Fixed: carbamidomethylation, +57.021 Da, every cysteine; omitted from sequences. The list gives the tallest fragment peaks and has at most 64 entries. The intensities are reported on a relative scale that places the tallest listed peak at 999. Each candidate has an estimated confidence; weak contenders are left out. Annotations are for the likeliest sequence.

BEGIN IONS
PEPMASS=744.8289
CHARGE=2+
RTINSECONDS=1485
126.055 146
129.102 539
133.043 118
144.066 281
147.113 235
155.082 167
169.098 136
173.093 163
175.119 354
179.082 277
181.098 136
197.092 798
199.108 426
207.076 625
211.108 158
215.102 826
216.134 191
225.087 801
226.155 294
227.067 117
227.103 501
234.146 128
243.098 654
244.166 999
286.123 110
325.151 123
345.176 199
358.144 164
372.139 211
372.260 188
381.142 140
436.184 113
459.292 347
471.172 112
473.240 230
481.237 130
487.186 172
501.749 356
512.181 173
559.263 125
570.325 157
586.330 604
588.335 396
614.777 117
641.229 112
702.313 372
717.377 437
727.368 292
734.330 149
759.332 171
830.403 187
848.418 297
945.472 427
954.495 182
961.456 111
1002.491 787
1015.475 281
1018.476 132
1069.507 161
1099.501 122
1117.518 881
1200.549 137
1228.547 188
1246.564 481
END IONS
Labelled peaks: y1-H2O (129.102) | a1 (144.066) | y1 (147.113) | int(GP) (155.082) | a2 (215.102) | int(SK) (216.134) | b2-H2O (225.087) | y2-H2O (226.155) | b2 (243.098) | y2 (244.166) | int(GPM) (286.123) | int(ESK) (345.176) | int(PME) (358.144) | b3 (372.139) | y3 (372.260) | y4 (459.292) | y8^2 (473.240) | int(PMEE) (487.186) | y9^2 (501.749) | y10^2 (559.263) | y5-H2O (570.325) | y5 (588.335) | y11-H2O^2 (614.777) | int(PMEESK) (702.313) | y6 (717.377) | y7-H2O (830.403) | y7 (848.418) | y8 (945.472) | y9 (1002.491) | y10-H2O (1099.501) | y10 (1117.518) | y11-H2O (1228.547) | y11 (1246.564)
Assignment: (ac)-EAEDGPMEESKPK (99%)
Modifications: acetylation on the N-terminus
Error: -1.2 ppm
Bonds covered: 11 of 12
Protein: Troponin T, cardiac muscle (TNNT2, P45379)
Location: 64-76
Observed mass: 1487.643 Da
Order not shown by the fragments: E1-A2

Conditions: Derived from Homo sapiens. Experimental condition: clinical group: histologically normal; time: adult; material: heart; extract: SDS-PAGE gel protein fractionation; method: gel fractionation, LTQ Orbitrap Elite; fraction: 14. Enzymatic digestion was performed using trypsin. Which fragmentation method? HCD.